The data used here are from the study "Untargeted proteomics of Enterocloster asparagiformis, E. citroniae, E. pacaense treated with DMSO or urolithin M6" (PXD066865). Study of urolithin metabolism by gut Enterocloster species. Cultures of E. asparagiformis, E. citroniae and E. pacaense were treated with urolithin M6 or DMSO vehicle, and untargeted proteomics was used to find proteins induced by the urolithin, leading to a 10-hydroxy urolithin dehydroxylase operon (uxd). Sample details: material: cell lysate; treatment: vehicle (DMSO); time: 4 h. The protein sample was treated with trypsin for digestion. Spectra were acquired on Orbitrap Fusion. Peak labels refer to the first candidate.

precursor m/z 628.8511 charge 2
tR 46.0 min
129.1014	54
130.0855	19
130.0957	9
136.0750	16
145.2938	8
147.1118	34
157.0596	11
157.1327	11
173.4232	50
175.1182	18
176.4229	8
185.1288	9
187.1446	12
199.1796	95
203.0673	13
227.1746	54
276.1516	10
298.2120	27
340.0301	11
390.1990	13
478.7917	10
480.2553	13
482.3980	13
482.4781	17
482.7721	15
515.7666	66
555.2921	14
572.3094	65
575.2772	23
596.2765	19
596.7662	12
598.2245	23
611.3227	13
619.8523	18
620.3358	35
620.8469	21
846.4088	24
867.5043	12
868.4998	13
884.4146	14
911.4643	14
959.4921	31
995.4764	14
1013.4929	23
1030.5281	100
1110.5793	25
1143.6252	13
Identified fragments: 129.10 [y(1)-H2O+], 130.09 [y(1)-NH3+], 147.11 [y(1)+], 157.13 [int(LA-CO)], 185.13 [int(LA)], 199.18 [a(2)+], 227.17 [b(2)+], 276.15 [y(2)+], 298.21 [b(3)+], 390.20 [y(3)+], 480.26 [y(8)++], 482.77 [b(9)-NH3++], 515.77 [y(9)++], 572.31 [y(10)++], 619.85 [parent-H2O++], 620.34 [parent-NH3++], 846.41 [y(7)+], 867.50 [b(8)+], 959.49 [y(8)+], 1013.49 [y(9)-NH3+], 1030.53 [y(9)+], 1110.58 [b(10)+], 1143.63 [y(10)+]
Shortlist:
1. ILALNRGENEK, firm
Modified residues: none
Theoretical neutral mass: 1255.6884 Da
Error: -0.6 ppm
Matched intensity: 67%
Precursor neutral mass: 1255.688 Da